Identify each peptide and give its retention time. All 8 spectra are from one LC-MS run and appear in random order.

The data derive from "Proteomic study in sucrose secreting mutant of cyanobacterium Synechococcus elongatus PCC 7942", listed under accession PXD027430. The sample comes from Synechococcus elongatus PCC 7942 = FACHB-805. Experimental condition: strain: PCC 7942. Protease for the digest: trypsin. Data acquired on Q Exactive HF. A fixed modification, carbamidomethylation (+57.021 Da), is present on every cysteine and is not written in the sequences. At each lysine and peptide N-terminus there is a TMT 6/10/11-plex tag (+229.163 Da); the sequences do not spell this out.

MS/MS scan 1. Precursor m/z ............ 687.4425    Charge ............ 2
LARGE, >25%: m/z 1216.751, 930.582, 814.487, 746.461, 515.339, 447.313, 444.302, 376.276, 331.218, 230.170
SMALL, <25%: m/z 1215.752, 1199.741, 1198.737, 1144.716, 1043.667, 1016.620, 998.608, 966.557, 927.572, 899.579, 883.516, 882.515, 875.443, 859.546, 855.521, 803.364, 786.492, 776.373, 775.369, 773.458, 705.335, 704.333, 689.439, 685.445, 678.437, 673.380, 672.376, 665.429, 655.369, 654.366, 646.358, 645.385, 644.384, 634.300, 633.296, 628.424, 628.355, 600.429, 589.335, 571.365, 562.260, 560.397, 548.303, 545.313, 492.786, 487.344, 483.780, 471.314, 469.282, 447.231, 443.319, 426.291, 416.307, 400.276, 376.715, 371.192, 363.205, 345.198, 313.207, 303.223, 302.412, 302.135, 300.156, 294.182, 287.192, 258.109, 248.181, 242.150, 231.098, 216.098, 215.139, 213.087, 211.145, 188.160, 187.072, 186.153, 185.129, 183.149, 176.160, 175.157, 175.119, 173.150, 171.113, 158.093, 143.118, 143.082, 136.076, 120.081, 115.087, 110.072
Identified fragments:
y1 376.28
y2 447.31
y3 560.40
y4 689.44
y5 746.46
y6 859.55
y7 930.58
y8 1043.67
b1 331.22
b2 444.30
b3 515.34
b4 628.42
b5 685.45
b6 814.49
b7 927.57
b8 998.61
b2-18 426.29
a1 303.22
a2 416.31
a3 487.34
a4 600.43
a6 786.49
a7 899.58
parent-18^2 678.44
internal LG-28 143.12
internal LG 171.11
internal IA 185.13
internal GE 187.07
internal ALG 242.15
internal LGE 300.16
internal ALGE 371.19
cleaved tag 230.17
Sequence: TIALGELAK - 99%
Retention time: 59.4 min

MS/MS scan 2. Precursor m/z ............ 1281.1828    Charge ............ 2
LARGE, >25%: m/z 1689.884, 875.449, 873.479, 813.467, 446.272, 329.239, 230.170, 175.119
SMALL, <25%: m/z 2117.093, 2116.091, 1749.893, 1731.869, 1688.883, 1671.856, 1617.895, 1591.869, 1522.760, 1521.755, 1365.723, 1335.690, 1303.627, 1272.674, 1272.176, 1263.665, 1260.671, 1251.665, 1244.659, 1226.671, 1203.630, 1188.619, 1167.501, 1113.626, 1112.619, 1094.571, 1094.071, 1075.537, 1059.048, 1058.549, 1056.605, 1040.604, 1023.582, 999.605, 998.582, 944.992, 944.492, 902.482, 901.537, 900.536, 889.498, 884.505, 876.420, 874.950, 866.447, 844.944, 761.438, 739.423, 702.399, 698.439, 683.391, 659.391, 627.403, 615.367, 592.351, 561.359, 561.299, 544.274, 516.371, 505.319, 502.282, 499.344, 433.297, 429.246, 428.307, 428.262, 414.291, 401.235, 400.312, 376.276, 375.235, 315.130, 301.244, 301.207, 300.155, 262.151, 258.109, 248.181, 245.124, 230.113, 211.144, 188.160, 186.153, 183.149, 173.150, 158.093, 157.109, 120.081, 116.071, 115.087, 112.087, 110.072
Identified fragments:
y1 175.12
y2 262.15
y3 375.24
y4 446.27
y5 561.30
y8 873.48
y10 1075.54
y11 1188.62
y12 1335.69
y14 1521.76
y16^2 874.95
b1 329.24
b2 428.31
b3 499.34
b4 627.40
b5 698.44
b6 813.47
b7 884.51
b8 1040.60
b10 1226.67
b14 1688.88
b14^2 844.94
b16^2 944.49
b18 2116.09
b18^2 1058.55
b19^2 1094.07
y1-18 157.11
y1-17 158.09
y2-17 245.12
y4-18 428.26
y4-17 429.25
y5-17 544.27
y16-17 1731.87
b8-17 1023.58
b14-17 1671.86
a1 301.24
a2 400.31
parent-18^2 1272.18
parent-17^2 1272.67
internal ADA 258.11
internal LDA 300.16
internal QAD 315.13
R-17 immonium 112.09
F immonium 120.08
cleaved tag 230.17
y16^2 13C 875.45
b16^2 13C 944.99
b18^2 13C 1059.05
b19^2 13C 1094.57
y14 13C 1522.76
b14 13C 1689.88
b18 13C 2117.09
Sequence: VVAQADARGEFLSDAQLDALSR - 99%
Retention time: 64.8 min

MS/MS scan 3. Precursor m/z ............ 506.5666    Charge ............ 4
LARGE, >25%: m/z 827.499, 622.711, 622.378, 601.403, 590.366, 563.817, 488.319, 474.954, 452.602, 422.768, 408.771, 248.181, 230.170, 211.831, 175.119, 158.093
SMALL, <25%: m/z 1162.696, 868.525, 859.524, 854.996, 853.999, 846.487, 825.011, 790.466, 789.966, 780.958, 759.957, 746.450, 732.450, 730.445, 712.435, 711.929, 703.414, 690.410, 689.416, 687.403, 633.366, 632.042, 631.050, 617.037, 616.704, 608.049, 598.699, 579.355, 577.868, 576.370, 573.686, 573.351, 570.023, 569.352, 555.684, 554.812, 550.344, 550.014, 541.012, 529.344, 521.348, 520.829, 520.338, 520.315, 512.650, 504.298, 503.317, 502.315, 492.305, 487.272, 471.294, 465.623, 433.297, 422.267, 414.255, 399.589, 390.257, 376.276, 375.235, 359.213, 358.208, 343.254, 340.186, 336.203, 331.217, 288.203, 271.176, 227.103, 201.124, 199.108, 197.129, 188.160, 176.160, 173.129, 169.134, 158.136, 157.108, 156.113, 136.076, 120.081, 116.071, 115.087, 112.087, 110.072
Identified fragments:
y1 175.12
y2 288.20
y3 375.24
y4 488.32
y5 601.40
y6 730.45
y7 827.50
y7^2 414.26
y8^2 492.31
y10^2 590.37
y12^3 555.68
b1 359.21
b2 487.27
b3^2 422.77
b4^2 471.29
b5^2 520.83
b6^3 399.59
b8^2 711.93
b8^3 474.95
b9^3 512.65
b10^2 825.01
b10^3 550.34
b11^2 868.53
b11^3 579.36
y1-18 157.11
y1-17 158.09
y2-17 271.18
y3-17 358.21
y6-18 712.44
y10-17 1162.70
b8-17^2 703.41
b9-17^2 759.96
b11-18^2 859.52
a1 331.22
parent-17^4 502.32
internal PV-28 169.13
internal IS-28 173.13
internal PV 197.13
internal PE-28 199.11
internal IS 201.12
internal PE 227.10
internal PEL 340.19
R-17 immonium 112.09
cleaved tag 230.17
Sequence: EQKPVRPELISLR - 99%
Retention time: 37.9 min

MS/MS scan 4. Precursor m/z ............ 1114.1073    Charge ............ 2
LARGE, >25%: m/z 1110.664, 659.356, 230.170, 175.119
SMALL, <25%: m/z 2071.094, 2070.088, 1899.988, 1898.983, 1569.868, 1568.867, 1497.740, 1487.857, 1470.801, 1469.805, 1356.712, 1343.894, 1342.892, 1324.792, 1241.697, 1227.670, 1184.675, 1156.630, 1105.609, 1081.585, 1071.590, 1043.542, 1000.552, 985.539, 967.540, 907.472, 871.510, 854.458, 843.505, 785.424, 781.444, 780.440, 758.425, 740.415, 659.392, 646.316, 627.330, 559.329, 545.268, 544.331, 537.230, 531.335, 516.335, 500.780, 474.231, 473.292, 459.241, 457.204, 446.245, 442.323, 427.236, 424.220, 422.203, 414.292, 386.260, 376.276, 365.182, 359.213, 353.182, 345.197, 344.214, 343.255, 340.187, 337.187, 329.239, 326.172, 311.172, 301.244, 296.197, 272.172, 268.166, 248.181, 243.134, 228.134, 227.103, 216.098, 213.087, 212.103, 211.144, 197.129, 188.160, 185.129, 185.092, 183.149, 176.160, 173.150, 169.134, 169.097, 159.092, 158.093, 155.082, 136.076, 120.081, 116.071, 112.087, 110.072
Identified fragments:
y1 175.12
y4 474.23
y5 545.27
y6 646.32
y10 1043.54
y11 1156.63
y12 1227.67
y13 1356.71
y14 1469.81
y15 1568.87
y19 1898.98
b1 329.24
b2 386.26
b3 473.29
b4 544.33
b5 659.36
b6 758.43
b7 871.51
b8 1000.55
b9 1071.59
b10 1184.68
b11 1241.70
y1-17 158.09
y4-17 457.20
b6-18 740.42
a1 301.24
a4 516.34
internal GSA 216.10
R-17 immonium 112.09
cleaved tag 230.17
y14 13C 1470.80
y15 13C 1569.87
y19 13C 1899.99
Sequence: VGSADVLEALGLNLTAPSDR - 99%
Retention time: 96.0 min

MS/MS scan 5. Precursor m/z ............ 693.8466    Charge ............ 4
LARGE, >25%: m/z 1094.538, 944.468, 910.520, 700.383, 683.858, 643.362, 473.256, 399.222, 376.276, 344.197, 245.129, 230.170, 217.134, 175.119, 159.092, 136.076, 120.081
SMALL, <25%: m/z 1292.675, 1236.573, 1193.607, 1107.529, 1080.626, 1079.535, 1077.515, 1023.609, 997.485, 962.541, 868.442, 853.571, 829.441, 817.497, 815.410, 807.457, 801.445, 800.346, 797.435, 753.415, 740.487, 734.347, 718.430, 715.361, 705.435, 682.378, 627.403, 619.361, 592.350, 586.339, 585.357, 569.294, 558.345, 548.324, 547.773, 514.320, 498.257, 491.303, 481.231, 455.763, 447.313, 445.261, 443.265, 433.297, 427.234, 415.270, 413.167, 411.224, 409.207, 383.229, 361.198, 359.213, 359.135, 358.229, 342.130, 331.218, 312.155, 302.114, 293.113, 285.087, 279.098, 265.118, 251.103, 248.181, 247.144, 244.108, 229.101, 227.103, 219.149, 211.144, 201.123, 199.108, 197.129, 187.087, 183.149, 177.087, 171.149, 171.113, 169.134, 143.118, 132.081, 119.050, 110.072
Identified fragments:
y1 175.12
y2 361.20
y3 498.26
y4 569.29
y5 682.38
y6 753.42
y7 868.44
y8 997.49
y9 1094.54
y9^2 547.77
y10 1193.61
y11 1292.68
b1 359.21
b2 473.26
b3 586.34
b4 643.36
b5 829.44
b6 944.47
b7 1107.53
b8 1236.57
y3-17 481.23
y9-17 1077.52
a1 331.22
a2 445.26
a3 558.35
a5 801.45
a7 1079.54
internal LG-28 143.12
internal VP-28 169.13
internal LG 171.11
internal VP 197.13
internal EP-28 199.11
internal PF-28 217.13
internal FV-28 219.15
internal EP 227.10
internal GW 244.11
internal PF 245.13
internal FV 247.14
internal DY-28 251.10
internal YE-28 265.12
internal DY 279.10
internal YE 293.11
internal WD 302.11
internal PED 342.13
internal PFV 344.20
internal GWD 359.14
internal PEDA 413.17
internal PFVV 443.27
H immonium 110.07
F immonium 120.08
Y immonium 136.08
W immonium 159.09
cleaved tag 230.17
Sequence: ENLGWDYEPFVVPEDALAHWR - 99%
Retention time: 90.6 min

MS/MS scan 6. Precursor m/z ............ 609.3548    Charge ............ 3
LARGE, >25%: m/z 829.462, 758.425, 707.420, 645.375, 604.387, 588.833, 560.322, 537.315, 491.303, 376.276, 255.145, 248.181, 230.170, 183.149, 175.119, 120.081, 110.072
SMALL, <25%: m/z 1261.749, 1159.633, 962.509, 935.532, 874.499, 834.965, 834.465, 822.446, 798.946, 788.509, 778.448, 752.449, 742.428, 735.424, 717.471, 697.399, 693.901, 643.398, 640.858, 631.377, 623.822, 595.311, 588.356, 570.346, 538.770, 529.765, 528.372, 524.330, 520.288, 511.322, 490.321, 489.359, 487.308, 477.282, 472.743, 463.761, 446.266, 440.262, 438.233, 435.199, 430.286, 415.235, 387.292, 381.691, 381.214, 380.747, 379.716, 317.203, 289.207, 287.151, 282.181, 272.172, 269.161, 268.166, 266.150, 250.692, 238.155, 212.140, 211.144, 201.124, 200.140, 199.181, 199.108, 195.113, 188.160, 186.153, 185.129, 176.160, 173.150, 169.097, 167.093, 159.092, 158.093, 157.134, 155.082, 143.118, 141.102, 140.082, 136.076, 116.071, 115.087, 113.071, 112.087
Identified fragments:
y1 175.12
y2 272.17
y4 440.26
y5 537.32
y5^2 269.16
y7 707.42
y8 822.45
y9 935.53
b1 317.20
b2 430.29
b3 487.31
b4 588.36
b5 735.42
b6^2 446.27
b8^2 560.32
b9^2 588.83
b10^2 645.38
b11^2 693.90
b12^2 742.43
y1-17 158.09
y2-17 255.15
y5-17 520.29
b4-18 570.35
b6-17 874.50
b9-17 1159.63
a1 289.21
internal PPA 266.15
internal GIP 268.17
R-17 immonium 112.09
F immonium 120.08
cleaved tag 230.17
Sequence: SLGTFRLDGIPPAPR - 99%
Retention time: 59.8 min

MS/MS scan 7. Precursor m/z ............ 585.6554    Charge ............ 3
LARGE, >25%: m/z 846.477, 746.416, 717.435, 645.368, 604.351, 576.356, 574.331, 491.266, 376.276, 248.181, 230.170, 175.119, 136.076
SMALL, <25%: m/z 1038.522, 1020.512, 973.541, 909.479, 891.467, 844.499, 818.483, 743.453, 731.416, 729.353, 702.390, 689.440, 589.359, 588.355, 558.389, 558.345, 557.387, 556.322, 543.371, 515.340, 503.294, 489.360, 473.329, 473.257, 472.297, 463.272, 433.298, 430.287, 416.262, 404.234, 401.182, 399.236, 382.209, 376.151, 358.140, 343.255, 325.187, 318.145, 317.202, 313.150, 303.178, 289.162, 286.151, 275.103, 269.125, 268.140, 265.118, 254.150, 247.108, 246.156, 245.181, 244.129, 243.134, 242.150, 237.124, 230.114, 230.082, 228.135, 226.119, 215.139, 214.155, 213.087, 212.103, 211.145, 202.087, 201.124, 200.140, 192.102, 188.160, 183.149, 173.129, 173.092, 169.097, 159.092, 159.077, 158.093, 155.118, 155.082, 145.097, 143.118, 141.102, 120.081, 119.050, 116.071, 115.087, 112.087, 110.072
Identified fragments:
y1 175.12
y2 303.18
y3 416.26
y4 503.29
y5 574.33
y6 645.37
y7 746.42
y8 909.48
y9 1038.52
b1 317.20
b2 404.23
b3 491.27
b4 604.35
b5 717.44
b6 846.48
y1-17 158.09
y2-17 286.15
y3-17 399.24
y5-18 556.32
y8-18 891.47
y9-18 1020.51
b3-18 473.26
a3 463.27
a4 576.36
a5 689.44
a6 818.48
internal TA-28 145.10
internal TA-18 155.08
internal AS 159.08
internal TA 173.09
internal SL-28 173.13
internal SL 201.12
internal AAS-18 212.10
internal LQ-28 214.16
internal IE-28 215.14
internal TAA-18 226.12
internal AAS 230.11
internal YT-28 237.12
internal LQ 242.15
internal IE 243.13
internal TAA 244.13
internal YT-18 247.11
internal YT 265.12
R-17 immonium 112.09
Y immonium 136.08
cleaved tag 230.17
Sequence: SSSLIEYTAASLQR - 99%
Retention time: 62.0 min

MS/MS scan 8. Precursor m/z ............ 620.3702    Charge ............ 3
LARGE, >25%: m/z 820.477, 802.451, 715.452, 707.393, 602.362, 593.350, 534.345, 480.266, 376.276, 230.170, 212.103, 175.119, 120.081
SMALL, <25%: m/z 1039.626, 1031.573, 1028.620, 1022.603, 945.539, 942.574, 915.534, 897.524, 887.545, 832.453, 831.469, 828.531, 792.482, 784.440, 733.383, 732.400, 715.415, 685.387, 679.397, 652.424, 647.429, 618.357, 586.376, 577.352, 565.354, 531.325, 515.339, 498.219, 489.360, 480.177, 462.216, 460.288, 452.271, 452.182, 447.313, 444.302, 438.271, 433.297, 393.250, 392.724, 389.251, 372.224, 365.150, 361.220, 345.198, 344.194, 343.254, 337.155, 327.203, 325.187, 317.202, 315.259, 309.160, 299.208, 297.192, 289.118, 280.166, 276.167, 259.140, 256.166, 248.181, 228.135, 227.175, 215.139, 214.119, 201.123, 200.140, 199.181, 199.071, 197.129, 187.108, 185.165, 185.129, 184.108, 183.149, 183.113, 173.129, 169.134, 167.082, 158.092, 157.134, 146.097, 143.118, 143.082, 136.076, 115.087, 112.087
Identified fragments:
y1 175.12
y2 276.17
y3 389.25
y4 460.29
y5 531.33
y6 602.36
y7 715.45
y8 828.53
y9 942.57
y10 1039.63
b1 317.20
b2 480.27
b3 593.35
b4 707.39
b5 820.48
b7 1031.57
y1-17 158.09
y2-17 259.14
y3-17 372.22
y10-17 1022.60
a2 452.27
a3 565.35
a4 679.40
a5 792.48
internal AAA 214.12
internal IAA 256.17
internal NIP 325.19
internal IAAA 327.20
internal LNIP 438.27
R-17 immonium 112.09
Y immonium 136.08
cleaved tag 230.17
Sequence: SYLNIPNIIAAALTR - 99%
Retention time: 104.3 min